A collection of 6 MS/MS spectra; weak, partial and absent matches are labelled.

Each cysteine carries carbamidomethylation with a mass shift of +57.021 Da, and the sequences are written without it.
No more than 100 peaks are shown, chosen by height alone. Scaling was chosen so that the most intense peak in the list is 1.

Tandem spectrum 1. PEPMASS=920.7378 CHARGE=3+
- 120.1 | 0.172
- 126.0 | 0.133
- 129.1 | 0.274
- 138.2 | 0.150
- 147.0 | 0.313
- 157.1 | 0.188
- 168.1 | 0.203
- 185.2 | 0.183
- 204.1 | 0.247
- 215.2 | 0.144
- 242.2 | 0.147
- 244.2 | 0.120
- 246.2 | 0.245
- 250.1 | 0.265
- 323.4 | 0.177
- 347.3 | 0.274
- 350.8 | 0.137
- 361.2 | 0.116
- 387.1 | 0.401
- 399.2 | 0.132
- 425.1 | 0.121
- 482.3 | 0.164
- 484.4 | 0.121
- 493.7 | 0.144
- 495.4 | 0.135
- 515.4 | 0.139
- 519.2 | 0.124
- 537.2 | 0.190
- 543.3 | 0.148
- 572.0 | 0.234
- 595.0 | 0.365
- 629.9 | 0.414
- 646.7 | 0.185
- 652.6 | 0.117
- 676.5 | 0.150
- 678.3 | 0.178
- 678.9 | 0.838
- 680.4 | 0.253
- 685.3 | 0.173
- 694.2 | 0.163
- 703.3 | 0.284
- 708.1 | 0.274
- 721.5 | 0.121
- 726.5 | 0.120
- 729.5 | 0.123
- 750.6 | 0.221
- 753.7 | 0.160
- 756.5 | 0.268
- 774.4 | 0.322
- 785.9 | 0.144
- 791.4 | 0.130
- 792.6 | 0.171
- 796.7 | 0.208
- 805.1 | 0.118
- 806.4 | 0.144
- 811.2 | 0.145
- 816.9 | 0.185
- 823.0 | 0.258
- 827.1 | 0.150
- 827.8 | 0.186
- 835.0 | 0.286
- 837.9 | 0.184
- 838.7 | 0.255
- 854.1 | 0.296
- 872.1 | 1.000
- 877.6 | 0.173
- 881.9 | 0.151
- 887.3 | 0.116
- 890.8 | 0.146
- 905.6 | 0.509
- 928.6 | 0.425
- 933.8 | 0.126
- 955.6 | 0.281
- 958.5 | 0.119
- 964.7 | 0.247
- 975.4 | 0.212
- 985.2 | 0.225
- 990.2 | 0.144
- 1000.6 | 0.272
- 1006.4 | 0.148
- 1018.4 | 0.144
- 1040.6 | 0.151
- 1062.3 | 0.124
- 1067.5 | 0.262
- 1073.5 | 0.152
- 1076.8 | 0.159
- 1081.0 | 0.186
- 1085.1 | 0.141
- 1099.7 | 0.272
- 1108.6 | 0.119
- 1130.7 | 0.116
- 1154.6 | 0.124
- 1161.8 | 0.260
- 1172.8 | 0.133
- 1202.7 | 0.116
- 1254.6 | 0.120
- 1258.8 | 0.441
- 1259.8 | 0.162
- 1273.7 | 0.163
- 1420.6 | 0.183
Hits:
* DSGSDTASAIIPSTTPSVDS[Phospho]DDESVVK (prob. 85%)
* DSGSDTASAIIPSTTPSVDSDDES[Phospho]VVK (prob. 15%)
The site of the modification is ambiguous.
PTMs: phosphorylation on S20
Fragment assignments for the leading candidate: 872.1 y(16)(2+), 678.9 y(12)(2+), 905.6 b(10), 928.6 y(17)(2+), 629.9 y(12)-H3PO4(2+), 147.0 y(1), 703.3 b(8)-H2O or b(15)(2+), 347.3 b(4), 1099.7 y(21)(2+), 1000.6 b(11)-H2O, 1161.8 y(11)-H3PO4, 246.2 y(2), 985.2 y(18)(2+), 185.2 b(2)-H2O, 792.6 b(9), 1073.5 y(9), 676.5 y(6), 242.2 b(3)-H2O, 1172.8 y(10), 791.4 y(7), 1154.6 y(10)-H2O, 729.5 y(13)(2+), 721.5 b(8), 958.5 y(8), 652.6 b(14)(2+), 1202.7 b(13)

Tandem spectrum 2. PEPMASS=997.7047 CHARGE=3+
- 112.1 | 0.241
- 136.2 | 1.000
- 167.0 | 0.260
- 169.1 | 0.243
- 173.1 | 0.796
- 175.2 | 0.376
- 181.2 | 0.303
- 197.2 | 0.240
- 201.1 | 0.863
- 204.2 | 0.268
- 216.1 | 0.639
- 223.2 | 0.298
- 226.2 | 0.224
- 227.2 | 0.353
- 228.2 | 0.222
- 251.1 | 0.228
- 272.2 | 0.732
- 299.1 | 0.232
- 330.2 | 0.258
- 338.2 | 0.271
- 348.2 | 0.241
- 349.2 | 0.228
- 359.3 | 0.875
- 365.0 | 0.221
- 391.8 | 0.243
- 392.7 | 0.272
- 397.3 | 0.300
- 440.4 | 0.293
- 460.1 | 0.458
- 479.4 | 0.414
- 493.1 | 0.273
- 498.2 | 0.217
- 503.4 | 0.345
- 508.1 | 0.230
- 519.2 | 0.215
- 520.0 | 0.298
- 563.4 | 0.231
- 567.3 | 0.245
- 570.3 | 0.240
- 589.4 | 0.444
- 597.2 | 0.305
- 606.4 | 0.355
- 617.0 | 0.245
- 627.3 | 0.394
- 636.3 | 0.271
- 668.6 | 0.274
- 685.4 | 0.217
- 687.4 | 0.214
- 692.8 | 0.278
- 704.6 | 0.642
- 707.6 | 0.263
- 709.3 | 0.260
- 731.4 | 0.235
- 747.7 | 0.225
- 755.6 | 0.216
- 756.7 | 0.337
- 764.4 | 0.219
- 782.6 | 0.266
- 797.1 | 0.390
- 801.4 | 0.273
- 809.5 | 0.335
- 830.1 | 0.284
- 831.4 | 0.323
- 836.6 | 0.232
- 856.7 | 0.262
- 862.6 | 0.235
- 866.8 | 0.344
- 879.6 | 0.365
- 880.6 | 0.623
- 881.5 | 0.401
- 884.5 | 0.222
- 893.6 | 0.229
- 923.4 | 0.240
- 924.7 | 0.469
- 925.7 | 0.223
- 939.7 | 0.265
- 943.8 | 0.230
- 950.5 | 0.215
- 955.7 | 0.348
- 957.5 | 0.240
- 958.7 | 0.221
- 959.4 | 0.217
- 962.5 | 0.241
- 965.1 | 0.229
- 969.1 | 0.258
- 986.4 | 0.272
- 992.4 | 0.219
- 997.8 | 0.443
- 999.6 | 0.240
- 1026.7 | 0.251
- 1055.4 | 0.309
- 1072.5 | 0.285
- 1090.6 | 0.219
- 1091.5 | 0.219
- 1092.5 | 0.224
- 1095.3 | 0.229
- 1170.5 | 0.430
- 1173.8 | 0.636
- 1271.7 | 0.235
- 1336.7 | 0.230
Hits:
* SISQSSTDSYSSAASYTDS[Phospho]S[Phospho]DDETSPR (prob. 65%)
* SISQSSTDSYSSAASYT[Phospho]DSS[Phospho]DDETSPR (prob. 5%)
The site of the modification is ambiguous.
Fragment assignments for the leading candidate: 136.2 imm. Y, 359.3 y(3), 201.1 b(2), 173.1 a(2), 272.2 y(2), 704.6 y(6), 924.7 y(16)(2+), 460.1 y(4), 589.4 y(5), 1170.5 y(10)-H3PO4, 797.1 y(14)-H3PO4(2+), 175.2 y(1), 503.4 b(5), 1055.4 y(9)-H3PO4, 801.4 y(7)-H2O or y(13)-H2O(2+), 986.4 y(8), 862.6 b(17)(2+), 893.6 b(9), 685.4 y(11)(2+)

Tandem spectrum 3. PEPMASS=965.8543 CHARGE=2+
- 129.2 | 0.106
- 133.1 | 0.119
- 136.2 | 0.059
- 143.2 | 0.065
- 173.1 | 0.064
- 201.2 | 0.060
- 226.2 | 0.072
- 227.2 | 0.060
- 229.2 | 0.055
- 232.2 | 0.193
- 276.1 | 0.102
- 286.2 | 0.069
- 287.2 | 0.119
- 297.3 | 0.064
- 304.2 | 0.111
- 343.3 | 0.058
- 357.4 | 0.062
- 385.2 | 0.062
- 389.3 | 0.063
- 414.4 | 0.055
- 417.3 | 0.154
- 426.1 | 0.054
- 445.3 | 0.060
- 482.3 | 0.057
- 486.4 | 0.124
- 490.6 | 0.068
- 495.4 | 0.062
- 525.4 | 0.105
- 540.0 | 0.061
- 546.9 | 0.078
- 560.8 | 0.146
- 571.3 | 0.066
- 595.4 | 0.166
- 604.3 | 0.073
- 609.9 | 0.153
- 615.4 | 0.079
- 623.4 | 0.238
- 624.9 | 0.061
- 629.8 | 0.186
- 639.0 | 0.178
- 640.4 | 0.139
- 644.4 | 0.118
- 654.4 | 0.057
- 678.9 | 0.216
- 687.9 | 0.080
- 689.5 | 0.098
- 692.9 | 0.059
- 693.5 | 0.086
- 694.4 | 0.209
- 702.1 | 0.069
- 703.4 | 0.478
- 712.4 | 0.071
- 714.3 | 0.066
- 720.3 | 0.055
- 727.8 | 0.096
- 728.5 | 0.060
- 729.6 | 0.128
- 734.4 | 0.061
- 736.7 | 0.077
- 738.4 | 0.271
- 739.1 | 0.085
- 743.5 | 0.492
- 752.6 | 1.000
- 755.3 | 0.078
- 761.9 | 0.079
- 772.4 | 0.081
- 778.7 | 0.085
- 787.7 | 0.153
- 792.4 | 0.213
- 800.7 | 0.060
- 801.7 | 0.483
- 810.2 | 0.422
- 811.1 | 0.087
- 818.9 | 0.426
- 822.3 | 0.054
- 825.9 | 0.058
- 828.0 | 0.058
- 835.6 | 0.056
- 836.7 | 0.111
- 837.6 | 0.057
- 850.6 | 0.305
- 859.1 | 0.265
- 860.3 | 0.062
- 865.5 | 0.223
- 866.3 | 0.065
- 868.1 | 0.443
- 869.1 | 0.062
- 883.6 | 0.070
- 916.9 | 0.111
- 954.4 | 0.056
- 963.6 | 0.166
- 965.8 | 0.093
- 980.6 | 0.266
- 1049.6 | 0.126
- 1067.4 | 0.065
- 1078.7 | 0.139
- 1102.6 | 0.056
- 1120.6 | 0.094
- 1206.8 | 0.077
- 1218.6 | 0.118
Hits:
* FRIS[Phospho]HELDSAS[Phospho]S[Phospho]EVN (prob. 40%)
* FRIS[Phospho]HELDS[Phospho]ASS[Phospho]EVN (prob. 40%)
* FRIS[Phospho]HELDS[Phospho]AS[Phospho]SEVN (prob. 15%)
The site of the modification is ambiguous.
Fragment assignments for the leading candidate: 752.6 b(6)-H3PO4, 801.7 b(13)-H3PO4(2+), 703.4 b(5)-H2O, 850.6 b(6) or b(13)(2+), 980.6 b(8)-H3PO4, 623.4 b(5)-H3PO4, 865.5 b(7)-H3PO4, 232.2 y(2), 963.6 b(7), 417.3 b(3), 1078.7 b(8), 486.4 b(4)-H3PO4, 133.1 y(1), 287.2 b(2)-NH3, 1218.6 b(10)-H2O, 916.9 p-H3PO4(2+), 304.2 b(2), 276.1 a(2), 693.5 a(5) or b(11)-H2O(2+), 755.3 y(7)-H3PO4, 286.2 b(2)-H2O, 866.3 b(7)-H3PO4 isotope, 389.3 a(3), 343.3 y(3)-H2O

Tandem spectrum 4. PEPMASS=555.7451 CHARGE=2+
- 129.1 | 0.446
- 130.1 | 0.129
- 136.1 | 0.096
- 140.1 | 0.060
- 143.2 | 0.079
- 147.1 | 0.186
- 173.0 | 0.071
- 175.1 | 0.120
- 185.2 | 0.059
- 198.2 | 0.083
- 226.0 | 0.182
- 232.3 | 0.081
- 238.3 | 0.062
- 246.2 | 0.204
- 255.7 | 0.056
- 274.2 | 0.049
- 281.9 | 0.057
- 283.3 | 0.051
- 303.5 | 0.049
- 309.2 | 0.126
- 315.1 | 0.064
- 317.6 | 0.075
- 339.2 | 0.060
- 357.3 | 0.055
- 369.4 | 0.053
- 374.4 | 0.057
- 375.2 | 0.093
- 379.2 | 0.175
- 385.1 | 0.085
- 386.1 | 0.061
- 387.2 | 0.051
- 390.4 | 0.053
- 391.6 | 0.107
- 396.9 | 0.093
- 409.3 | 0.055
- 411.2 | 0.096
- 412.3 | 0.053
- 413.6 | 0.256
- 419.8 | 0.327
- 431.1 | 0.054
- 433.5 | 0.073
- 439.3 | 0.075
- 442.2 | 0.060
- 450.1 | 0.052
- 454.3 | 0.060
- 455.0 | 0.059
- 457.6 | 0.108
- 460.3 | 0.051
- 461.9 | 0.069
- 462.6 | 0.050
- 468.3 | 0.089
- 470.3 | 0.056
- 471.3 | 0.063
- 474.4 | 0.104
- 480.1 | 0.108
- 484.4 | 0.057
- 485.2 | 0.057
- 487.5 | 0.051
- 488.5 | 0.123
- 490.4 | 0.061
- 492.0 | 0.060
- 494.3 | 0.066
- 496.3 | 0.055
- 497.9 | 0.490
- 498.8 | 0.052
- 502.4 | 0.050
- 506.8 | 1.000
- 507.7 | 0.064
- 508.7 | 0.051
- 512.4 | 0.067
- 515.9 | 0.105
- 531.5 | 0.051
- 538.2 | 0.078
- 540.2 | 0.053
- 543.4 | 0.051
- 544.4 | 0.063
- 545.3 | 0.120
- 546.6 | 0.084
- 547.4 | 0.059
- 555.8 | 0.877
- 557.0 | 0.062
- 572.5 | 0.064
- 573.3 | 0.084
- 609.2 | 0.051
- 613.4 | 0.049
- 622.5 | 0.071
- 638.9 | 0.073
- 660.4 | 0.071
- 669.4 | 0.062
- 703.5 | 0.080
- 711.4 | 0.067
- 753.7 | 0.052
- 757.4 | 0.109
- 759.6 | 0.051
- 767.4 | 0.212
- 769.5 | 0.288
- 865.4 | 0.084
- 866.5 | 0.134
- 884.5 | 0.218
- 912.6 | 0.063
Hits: no confident match

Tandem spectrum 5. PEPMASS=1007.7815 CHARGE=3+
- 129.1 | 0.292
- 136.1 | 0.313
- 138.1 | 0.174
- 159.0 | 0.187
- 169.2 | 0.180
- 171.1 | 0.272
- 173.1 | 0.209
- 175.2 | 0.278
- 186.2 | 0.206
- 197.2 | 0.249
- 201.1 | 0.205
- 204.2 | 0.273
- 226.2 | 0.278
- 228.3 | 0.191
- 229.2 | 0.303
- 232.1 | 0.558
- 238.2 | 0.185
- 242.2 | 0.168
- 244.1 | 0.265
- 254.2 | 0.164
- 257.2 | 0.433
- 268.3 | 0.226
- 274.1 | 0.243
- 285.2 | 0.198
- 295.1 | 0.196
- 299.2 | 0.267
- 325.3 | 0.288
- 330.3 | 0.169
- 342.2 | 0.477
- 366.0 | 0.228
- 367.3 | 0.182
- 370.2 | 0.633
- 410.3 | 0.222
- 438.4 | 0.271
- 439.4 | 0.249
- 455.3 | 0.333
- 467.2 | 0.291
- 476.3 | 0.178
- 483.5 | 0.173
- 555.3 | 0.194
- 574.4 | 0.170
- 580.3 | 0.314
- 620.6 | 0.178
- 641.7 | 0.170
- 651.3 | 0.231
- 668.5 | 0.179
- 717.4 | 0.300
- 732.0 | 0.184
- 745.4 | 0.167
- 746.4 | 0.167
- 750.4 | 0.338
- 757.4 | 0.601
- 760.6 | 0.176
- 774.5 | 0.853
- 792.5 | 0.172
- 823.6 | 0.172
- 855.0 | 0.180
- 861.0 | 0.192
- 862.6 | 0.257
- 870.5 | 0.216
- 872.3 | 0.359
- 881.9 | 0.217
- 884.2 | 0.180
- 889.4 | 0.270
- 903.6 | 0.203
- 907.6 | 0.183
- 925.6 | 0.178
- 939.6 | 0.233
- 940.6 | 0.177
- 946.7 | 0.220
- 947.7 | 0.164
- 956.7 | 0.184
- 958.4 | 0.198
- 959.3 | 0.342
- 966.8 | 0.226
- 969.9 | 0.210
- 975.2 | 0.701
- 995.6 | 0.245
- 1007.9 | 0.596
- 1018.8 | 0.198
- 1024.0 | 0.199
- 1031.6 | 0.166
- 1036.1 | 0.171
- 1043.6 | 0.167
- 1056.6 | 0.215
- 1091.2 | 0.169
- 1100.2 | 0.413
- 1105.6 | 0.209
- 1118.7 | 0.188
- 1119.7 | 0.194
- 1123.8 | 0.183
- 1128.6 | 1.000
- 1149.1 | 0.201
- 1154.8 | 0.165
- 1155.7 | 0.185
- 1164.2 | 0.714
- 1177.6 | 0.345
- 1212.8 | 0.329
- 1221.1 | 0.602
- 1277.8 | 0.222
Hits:
* LGAGALNAGSYASLEDTSDKLDGTAS[Phospho]EDGR (prob. 55%)
* LGAGALNAGSYASLEDTSDKLDGT[Phospho]ASEDGR (prob. 40%)
The site of the modification is ambiguous.
Fragment assignments for the leading candidate: 1128.6 y(22)-H3PO4(2+), 1164.2 y(23)-H3PO4(2+), 975.2 p-H3PO4(3+), 370.2 b(5), 1221.1 y(24)-H3PO4(2+), 232.1 y(2), 1100.2 y(21)-H3PO4(2+), 872.3 y(8), 1177.6 y(22)(2+), 1212.8 y(23)(2+), 580.3 b(7)-NH3, 136.1 imm. Y, 175.2 y(1), 171.1 b(2), 299.2 b(4), 939.6 y(18)-H3PO4(2+), 651.3 b(8)-NH3, 1056.6 y(20)-H3PO4(2+), 1105.6 y(20)(2+) or a(13), 1149.1 y(21)(2+), 1024.0 y(19)(2+), 958.4 b(11)-NH3, 242.2 b(3), 1154.8 b(24)(2+)

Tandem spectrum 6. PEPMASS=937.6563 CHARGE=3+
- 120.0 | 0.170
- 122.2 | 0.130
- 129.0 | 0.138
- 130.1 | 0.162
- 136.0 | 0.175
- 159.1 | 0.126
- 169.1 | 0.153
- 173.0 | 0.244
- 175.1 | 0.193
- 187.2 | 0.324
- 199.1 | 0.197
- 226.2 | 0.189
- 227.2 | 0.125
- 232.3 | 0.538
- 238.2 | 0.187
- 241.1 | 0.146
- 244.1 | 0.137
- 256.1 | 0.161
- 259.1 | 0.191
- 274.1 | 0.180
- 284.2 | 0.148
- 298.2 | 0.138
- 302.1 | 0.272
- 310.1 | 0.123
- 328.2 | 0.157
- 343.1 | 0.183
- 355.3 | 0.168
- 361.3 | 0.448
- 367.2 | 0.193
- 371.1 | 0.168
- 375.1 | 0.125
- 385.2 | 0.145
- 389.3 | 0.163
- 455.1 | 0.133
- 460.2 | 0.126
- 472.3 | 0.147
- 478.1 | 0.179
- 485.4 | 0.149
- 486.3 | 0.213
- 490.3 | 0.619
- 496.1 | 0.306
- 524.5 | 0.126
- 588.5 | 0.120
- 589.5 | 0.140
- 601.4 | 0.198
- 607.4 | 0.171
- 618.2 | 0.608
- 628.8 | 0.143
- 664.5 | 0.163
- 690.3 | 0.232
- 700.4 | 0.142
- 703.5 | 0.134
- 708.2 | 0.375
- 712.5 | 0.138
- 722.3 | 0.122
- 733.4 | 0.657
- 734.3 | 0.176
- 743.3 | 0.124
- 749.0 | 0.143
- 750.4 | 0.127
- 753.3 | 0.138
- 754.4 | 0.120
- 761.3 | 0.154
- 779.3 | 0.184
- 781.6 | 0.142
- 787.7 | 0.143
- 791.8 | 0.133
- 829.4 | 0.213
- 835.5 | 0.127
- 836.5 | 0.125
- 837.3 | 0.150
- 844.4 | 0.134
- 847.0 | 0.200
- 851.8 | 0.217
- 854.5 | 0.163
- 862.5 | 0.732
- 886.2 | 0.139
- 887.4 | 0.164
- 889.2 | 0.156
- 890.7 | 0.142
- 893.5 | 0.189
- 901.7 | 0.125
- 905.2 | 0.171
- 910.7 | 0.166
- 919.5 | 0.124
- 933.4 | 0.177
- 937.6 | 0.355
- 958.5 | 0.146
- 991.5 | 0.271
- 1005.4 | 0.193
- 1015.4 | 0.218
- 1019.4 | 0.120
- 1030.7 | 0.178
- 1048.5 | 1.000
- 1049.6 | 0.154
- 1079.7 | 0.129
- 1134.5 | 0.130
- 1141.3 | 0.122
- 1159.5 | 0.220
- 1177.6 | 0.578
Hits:
* DGESDGFADEEES[Phospho]GEEGEEDQEEGR (prob. 85%)
* DGES[Phospho]DGFADEEESGEEGEEDQEEGR (prob. 10%)
The site of the modification is ambiguous.
PTMs: phosphorylation on S13
Fragment assignments for the leading candidate: 1048.5 y(9), 862.5 y(7), 733.4 y(6), 490.3 y(4), 618.2 y(5), 1177.6 y(10), 232.3 y(2), 361.3 y(3), 708.2 b(7), 302.1 b(3), 991.5 y(8), 173.0 b(2), 690.3 b(7)-H2O, 1159.5 y(10)-H2O, 175.1 y(1), 1005.4 b(10)-H2O, 779.3 b(8), 274.1 a(3), 734.3 y(6) isotope, 905.2 p-H3PO4(3+), 120.0 imm. F, 389.3 b(4), 1049.6 y(9) isotope, 761.3 b(8)-H2O, 284.2 b(3)-H2O, 753.3 b(14)(2+), 1134.5 b(11)-H2O

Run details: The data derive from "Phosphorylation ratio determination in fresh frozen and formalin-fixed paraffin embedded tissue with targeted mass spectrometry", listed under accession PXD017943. Sample origin: Homo sapiens. Analysis was carried out on Orbitrap Fusion Lumos. Expect fragment mass errors of up to 0.5 m/z.